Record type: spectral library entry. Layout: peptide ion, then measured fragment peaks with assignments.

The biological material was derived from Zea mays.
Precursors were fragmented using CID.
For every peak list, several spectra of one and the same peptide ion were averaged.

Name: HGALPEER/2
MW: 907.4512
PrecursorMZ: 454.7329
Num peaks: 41
195.084 31 b2
248.109 45 b3-H2O
266.119 73 b3
269.120 19
283.135 17
287.129 11 y2-NH3
300.144 29
304.156 94 y2
351.206 35 a4
356.139 25 int(PEE)
364.170 12
366.186 14
379.202 108 b4
380.149 14
383.208 66
398.160 22
445.721 36 parent-H2O(2+)
470.219 16
476.258 13 b5
495.214 27
512.249 88
513.222 156 y4-NH3
530.248 268 y4
553.265 103
577.301 23 a6
581.270 24
582.260 24
599.279 178
605.295 68 b6
626.308 21 y5-NH3
643.331 165 y5
670.315 34
706.336 15 a7
710.318 15
714.367 301 y6
727.339 59
734.336 23 b7
753.377 18 y7-H2O
754.362 25 y7-NH3
771.388 999 y7
781.370 22
Probability: 99%

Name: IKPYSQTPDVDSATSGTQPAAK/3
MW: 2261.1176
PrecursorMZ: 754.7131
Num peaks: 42
386.233 278 y4
427.174 71 int(PDVD)
430.719 130 y9(2+)
514.290 87 y5
515.755 85 b9(2+)
615.336 183 y6
622.801 209 b11(2+)
657.311 145 b12-H2O(2+)
666.316 185 b12(2+)
668.303 109
672.357 719 y7
683.825 99
687.837 109
688.333 115
692.830 192 b13-H2O(2+)
701.833 210 b13(2+)
717.383 97 b6
722.839 131 y15(2+)
723.341 138 y15(2+) isotope
741.376 70 y8-H2O
743.028 144
743.854 116
748.698 332 parent-H2O(3+)
752.358 154 b14(2+)
752.859 175 b14(2+) isotope
759.387 999 y8
773.863 91
786.870 107 b15-H2O(2+)
787.369 116 b15-H2O(2+) isotope
818.427 276 b7
842.423 70 y9-H2O
860.435 965 y9
931.474 257 y10
938.936 101 b18(2+)
1001.956 99 y20-H2O(2+)
1003.427 139
1010.962 141 y20(2+)
1018.501 180 y11
1030.500 117 b9
1129.571 133 b10
1133.533 113 y12
1244.596 85 b11
Probability: 99%

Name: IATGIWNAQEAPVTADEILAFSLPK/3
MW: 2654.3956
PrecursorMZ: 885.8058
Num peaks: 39
244.157 516 y2
254.144 224
391.153 289
444.272 446 y4
456.275 180 b5
484.234 504 int(PVTAD)
494.329 385
543.271 265
561.260 383
591.334 344 y5
627.308 372
642.353 188 b6
646.352 230
652.849 207 y12(2+)
662.380 999 y6
726.359 434
739.380 149 b7-NH3
750.908 599 y14(2+)
753.321 121
775.453 954 y7
827.422 501 b8
837.406 240
864.480 659
880.447 242
888.547 366 y8
935.513 792
941.460 207 y18-H2O(2+)
955.478 215 b9
1017.599 310 y9
1084.513 158 b10
1085.534 336
1098.571 513
1099.583 656
1132.615 343 y10
1155.555 386 b11
1156.565 410 b11 isotope
1158.578 258
1203.626 168 y11
1268.691 456
Probability: 99%